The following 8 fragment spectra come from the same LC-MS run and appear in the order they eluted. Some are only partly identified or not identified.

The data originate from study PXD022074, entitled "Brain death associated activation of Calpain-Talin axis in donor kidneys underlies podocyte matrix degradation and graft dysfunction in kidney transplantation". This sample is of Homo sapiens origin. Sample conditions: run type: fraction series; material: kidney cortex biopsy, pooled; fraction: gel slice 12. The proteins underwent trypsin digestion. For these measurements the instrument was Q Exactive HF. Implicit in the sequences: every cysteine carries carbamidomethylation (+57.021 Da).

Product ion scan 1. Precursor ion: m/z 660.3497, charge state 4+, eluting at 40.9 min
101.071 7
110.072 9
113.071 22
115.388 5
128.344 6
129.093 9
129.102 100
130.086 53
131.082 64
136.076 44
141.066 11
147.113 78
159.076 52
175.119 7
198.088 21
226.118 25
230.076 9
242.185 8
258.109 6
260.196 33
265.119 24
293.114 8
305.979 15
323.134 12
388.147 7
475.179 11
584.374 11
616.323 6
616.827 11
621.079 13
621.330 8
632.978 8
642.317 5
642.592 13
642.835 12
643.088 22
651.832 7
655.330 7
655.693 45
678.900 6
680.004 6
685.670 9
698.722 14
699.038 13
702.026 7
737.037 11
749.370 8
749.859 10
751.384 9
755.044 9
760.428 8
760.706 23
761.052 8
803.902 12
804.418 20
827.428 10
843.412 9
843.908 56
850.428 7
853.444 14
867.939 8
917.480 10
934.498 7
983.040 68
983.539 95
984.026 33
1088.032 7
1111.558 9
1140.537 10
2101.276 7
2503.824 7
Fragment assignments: 147.11 (y1 +K) | 260.20 (y2 +I) | 584.37 (y5 +PQV) | 678.90 (y11++) | 760.43 (y12++ +Y) | 934.50 (y16++) | 983.04 (y17++ +P) | 655.69 (y17+++) | 827.43 (y22+++) | 159.08 (b2 +AS) | 685.67 (b19+++) | 760.71 (b21+++ +PQ) | 129.10 (y1-H2O) | 130.09 (y1-NH3) | 242.19 (y2-H2O) | 141.07 (b2-H2O) | 198.09 (b3-H2O) | 131.08 (a2) | 226.12 (int. PQ) | 230.08 (int. ND) | 388.15 (int. GTND) | 101.07 (imm(Q)) | 110.07 (imm(H)) | 136.08 (imm(Y)) | 983.54 (y17++ M+1)
ID: ASGTNDKPGGPHYILRW(ox)TSPQVIK, 0.35 or something unlisted, 0.65

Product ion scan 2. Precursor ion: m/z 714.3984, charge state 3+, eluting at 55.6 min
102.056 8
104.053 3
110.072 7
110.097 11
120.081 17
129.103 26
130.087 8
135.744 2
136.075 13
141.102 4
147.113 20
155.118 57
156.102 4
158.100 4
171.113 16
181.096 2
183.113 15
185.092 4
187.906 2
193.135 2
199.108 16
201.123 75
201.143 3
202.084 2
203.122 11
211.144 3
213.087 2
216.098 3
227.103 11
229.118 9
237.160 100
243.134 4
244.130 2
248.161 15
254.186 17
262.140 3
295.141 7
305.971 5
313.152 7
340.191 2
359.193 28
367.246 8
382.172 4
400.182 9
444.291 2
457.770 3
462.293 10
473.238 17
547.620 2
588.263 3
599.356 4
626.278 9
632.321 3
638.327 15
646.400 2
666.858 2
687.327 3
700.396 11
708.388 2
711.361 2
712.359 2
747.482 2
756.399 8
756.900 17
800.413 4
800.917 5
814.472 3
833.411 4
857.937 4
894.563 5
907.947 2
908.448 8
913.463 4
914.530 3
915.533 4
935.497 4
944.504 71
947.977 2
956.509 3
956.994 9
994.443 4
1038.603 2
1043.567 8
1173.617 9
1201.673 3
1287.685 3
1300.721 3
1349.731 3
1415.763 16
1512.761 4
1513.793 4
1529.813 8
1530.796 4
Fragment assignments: 147.11 (y1 +K) | 262.14 (y2 +D) | 359.19 (y3 +P) | 473.24 (y4 +N) | 588.26 (y5 +D) | 687.33 (y6 +V) | 994.44 (y9 +SGY) | 944.50 (y17++) | 254.19 (b2 +(+26)-VK) | 444.29 (b8++) | 646.40 (b12++) | 129.10 (y1-H2O) | 130.09 (y1-NH3) | 244.13 (y2-H2O) | 935.50 (y17-H2O++) | 237.16 (b2-NH3) | 708.39 (precursor-H2O+++) | 367.25 (int. PIR) | 120.08 (imm(F)) | 136.08 (imm(Y))
ID: (+26)-VKPIRPIGIFSGYVDNPDK, 0.80 or something unlisted, 0.20

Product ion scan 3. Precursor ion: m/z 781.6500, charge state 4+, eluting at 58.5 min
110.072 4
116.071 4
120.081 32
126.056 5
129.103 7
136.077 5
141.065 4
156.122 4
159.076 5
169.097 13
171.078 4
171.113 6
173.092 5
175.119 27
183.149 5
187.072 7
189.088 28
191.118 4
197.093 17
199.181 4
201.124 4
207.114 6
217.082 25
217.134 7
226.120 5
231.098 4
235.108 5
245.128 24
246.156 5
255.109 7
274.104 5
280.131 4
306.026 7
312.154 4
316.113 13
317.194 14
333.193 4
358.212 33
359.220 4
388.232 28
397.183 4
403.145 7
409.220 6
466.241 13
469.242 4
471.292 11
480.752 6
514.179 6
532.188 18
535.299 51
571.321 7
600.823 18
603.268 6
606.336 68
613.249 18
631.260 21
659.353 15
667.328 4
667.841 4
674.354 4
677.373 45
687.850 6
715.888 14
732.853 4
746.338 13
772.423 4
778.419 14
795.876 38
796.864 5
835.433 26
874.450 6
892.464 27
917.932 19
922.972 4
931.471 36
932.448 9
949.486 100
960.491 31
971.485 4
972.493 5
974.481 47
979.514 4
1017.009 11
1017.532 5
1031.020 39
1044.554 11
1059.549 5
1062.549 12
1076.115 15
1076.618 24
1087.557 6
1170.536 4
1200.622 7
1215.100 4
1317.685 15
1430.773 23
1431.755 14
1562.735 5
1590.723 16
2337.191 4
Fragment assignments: no assignments
ID: unidentified

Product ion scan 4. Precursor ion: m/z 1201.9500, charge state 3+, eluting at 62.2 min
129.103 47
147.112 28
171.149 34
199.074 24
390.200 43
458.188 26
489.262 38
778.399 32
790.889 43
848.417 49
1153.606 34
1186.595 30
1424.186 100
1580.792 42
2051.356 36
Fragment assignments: 147.11 (y1 +K) | 390.20 (y3 +NE) | 489.26 (y4 +V) | 1580.79 (y15) | 790.89 (y15++) | 1424.19 (y26++) | 848.42 (b16++) | 129.10 (y1-H2O) | 171.15 (a2)
ID: VVGGEDAKPGQFPWQVVLN(deam)GKVDAFCGGSIVNEK selected as M+1, 0.50 or VVGGEDAKPGQFPWQVVLNGKVDAFCGGSIVNEK selected as M+2, 0.10 or something unlisted, 0.40

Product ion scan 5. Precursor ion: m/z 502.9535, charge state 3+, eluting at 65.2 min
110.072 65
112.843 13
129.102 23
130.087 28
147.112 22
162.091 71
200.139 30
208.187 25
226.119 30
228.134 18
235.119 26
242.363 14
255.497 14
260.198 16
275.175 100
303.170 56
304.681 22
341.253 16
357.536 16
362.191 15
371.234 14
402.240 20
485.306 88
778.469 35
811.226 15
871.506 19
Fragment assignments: 147.11 (y1 +K) | 260.20 (y2 +I) | 485.31 (y4 +PQ) | 871.51 (y7 +SLW) | 303.17 (b2 +(+26)-LY) | 402.24 (b3 +V) | 362.19 (b6++ +PHS) | 129.10 (y1-H2O) | 130.09 (y1-NH3) | 371.23 (y3-NH3) | 275.18 (a2) | 226.12 (int. PQ) | 235.12 (int. PH) | 110.07 (imm(H))
ID: (+26)-LYVPHSLWPQIK, 0.90

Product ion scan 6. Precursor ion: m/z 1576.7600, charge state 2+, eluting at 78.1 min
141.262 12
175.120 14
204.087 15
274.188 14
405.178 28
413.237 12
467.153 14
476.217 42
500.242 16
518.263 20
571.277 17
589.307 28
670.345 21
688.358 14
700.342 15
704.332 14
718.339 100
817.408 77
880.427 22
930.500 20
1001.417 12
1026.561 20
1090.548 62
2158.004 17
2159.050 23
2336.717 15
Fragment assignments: 175.12 (y1 +R) | 274.19 (y2 +V) | 880.43 (y7) | 1090.55 (y9 +PI) | 405.18 (b4) | 476.22 (b5 +A) | 589.31 (b6 +L) | 718.34 (b7 +E) | 817.41 (b8 +V) | 930.50 (b9 +I) | 2159.05 (b21) | 1026.56 (y9-CH4SO) | 571.28 (b6-H2O) | 700.34 (b7-H2O)
ID: AFADALEVIPMALSENSGMNPIQTM(ox)TEVR selected as M+1, 0.70 or AFADALEVIPMALSENSGMN(deam)PIQTM(ox)TEVR, 0.15 or AFADALEVIPMALSEN(deam)SGMNPIQTM(ox)TEVR, 0.05

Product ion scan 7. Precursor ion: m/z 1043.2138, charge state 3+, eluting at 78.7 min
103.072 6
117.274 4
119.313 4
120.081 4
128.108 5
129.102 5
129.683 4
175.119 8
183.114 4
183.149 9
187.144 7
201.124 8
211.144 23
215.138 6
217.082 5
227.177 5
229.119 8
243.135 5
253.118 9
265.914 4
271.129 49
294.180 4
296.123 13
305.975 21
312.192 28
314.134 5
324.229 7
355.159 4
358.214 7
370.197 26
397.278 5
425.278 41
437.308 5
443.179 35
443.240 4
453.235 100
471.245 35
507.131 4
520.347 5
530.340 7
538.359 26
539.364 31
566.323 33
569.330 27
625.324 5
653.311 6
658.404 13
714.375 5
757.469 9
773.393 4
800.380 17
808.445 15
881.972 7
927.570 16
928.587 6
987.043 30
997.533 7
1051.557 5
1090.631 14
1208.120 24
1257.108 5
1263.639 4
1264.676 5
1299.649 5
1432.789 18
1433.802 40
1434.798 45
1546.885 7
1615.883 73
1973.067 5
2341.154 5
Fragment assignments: 175.12 (y1 +R) | 530.34 (y4 +NLK) | 658.40 (y6 +GA) | 757.47 (y7 +V) | 927.57 (y9 +GI) | 1090.63 (y10 +Y) | 1615.88 (y15) | 808.45 (y15++) | 881.97 (y16++ +F) | 1973.07 (y18 +PL) | 987.04 (y18++) | 1051.56 (y19++ +E) | 1208.12 (y22++ +PSE) | 271.13 (b2 +(ac)-LD) | 370.20 (b3 +V) | 471.25 (b4 +T) | 1263.64 (y23-H2O++) | 253.12 (b2-H2O) | 453.24 (b4-H2O) | 566.32 (b5-H2O) | 128.11 (a1) | 243.14 (a2) | 183.11 (int. VT-H2O) | 183.15 (int. PL-CO) | 187.14 (int. TI-CO) | 201.12 (int. VT) | 211.14 (int. PL) | 215.14 (int. TI) | 217.08 (int. SE) | 296.12 (int. EPS-H2O) | 314.13 (int. EPS) | 358.21 (int. PLF) | 443.18 (int. EPSE) | 653.31 (int. PSEEPL) | 120.08 (imm(F))
ID: (ac)-LDVTIEPSEEPLFPADELYGIVGANLKR, 0.85 or something unlisted, 0.15

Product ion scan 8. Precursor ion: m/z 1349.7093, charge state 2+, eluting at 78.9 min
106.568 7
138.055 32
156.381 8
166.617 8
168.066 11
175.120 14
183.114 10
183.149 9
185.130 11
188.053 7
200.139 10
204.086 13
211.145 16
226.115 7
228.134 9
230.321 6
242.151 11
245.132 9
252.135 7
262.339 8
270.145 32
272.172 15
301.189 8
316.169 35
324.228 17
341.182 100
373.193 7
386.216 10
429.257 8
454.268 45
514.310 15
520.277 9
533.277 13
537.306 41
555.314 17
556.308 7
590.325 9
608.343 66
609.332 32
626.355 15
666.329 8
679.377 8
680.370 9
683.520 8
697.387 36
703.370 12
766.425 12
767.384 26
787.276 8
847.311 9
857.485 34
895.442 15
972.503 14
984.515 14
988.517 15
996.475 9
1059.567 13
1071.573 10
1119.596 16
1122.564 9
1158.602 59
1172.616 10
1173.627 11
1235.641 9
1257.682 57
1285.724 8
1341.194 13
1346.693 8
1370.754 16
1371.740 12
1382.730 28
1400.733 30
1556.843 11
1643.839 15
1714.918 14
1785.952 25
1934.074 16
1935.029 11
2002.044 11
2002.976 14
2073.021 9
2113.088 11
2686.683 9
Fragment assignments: 175.12 (y1 +R) | 272.17 (y2 +P) | 386.22 (y3 +N) | 514.31 (y4 +K) | 857.49 (y7 +ETI) | 972.50 (y8 +D) | 1071.57 (y9 +V) | 1158.60 (y10 +S) | 1257.68 (y11 +V) | 1370.75 (y12 +I) | 1714.92 (y15 +ACL) | 1785.95 (y16 +A) | 2002.04 (y18 +SE) | 270.15 (b2 +(ac)-IN) | 341.18 (b3 +A) | 454.27 (b4 +L) | 555.31 (b5 +T) | 626.36 (b6 +A) | 697.39 (b7 +A) | 984.52 (b10 +SEA) | 252.14 (b2-H2O) | 537.31 (b5-H2O) | 608.34 (b6-H2O) | 609.33 (b6-NH3) | 679.38 (b7-H2O) | 680.37 (b7-NH3) | 767.38 (b8-NH3) | 895.44 (b9-H2O) | 242.15 (a2) | 1341.19 (precursor-NH3++) | 185.13 (int. AL)
ID: (ac)-INALTAASEAACLIVSVDETIKNPR, 0.90